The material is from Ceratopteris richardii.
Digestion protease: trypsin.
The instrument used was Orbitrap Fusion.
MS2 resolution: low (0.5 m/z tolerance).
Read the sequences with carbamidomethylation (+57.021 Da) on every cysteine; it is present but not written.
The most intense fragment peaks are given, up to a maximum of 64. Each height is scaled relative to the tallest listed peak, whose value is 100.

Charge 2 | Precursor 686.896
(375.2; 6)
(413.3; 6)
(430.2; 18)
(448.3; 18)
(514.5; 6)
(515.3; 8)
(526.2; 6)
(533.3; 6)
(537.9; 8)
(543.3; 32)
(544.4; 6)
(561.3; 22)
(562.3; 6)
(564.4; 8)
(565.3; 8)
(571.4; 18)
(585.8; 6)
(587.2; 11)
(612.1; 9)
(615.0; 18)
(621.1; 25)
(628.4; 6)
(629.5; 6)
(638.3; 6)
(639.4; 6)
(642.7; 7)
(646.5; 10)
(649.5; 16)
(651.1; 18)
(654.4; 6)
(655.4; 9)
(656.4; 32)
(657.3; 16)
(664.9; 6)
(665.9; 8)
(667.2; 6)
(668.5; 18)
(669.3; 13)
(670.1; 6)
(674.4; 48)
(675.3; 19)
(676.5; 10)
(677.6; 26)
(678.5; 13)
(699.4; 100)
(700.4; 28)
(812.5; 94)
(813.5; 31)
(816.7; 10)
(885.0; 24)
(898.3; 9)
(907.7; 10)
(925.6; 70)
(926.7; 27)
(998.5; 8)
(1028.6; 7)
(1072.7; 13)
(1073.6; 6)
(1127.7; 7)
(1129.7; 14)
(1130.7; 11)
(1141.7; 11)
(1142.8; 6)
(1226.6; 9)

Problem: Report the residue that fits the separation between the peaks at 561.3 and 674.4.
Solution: Gap: 113.1 | Match: leucine or isoleucine (L/I) | Residue mass: 113.1

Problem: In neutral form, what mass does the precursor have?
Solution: In daltons, 1371.777, from (m/z − 1.00728) × 2.

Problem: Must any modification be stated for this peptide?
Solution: The answer is no.

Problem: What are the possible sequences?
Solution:
1. GSVGFILPNLEVK 99%

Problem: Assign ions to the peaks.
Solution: y3 at 375.2, b5-H2O at 430.2, b5 at 448.3, a6 at 533.3, b6-H2O at 543.3, b6-H2O isotope at 544.4, b6 at 561.3, b6 isotope at 562.3, y10^2+ at 565.3, y11^2+ at 615.0, a7 at 646.5, y12-H2O^2+ at 649.5, b7-H2O at 656.4, b7-H2O isotope at 657.3, b7 at 674.4, b7 isotope at 675.3, y6 at 699.4, y6 isotope at 700.4, y7 at 812.5, y7 isotope at 813.5, y8 at 925.6, y8 isotope at 926.7, b10 at 998.5, y9 at 1072.7, y9 isotope at 1073.6, b11 at 1127.7, y10 at 1129.7, y10 isotope at 1130.7, b12 at 1226.6

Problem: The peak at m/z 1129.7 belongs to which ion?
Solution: Ion y10 is the peak at m/z 1129.7: the last 10 residues (GFILPNLEVK), charge 1+.

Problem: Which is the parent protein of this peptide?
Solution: 4-coumarate--CoA ligase (KP509_33G041000, A0A8T2QPB9), residues 370 to 382.